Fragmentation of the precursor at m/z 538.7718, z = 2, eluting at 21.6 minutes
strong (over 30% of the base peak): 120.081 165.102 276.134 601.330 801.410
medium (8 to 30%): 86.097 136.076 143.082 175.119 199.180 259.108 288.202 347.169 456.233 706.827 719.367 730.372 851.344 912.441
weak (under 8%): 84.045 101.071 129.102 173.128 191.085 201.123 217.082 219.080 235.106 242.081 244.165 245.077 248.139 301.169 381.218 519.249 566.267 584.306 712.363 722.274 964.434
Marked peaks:
ion	m/z
y1	175.119
y2	288.202
y5	601.330
y5^2+	301.169
y6	730.372
y7	801.410
b2	276.134
b3	347.169
y5-NH3	584.306
y6-H2O	712.363
y8-NH3	912.441
y8-H2O^2+	456.233
b2-NH3	259.108
a2	248.139
internal SE	217.082
imm(E-H2O)	84.045
imm(L/I)	86.097
imm(Q)	101.071
imm(F)	120.081
Best candidate: FQAEPSELR (confidence 99%)
Chemical formula: C47H73N13O16; Calculated mass: 1075.5298 Da; Precursor mass error: -0.7 ppm; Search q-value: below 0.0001; Species: Nezara viridula

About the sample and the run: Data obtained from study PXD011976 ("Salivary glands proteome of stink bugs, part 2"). The sample was prepared from Nezara viridula. Experimental condition: material: salivary glands; sex and stage: mature female; extract: soluble protein extract, trypsin digest. Digestion: trypsin. MS/MS acquired on Q Exactive Plus.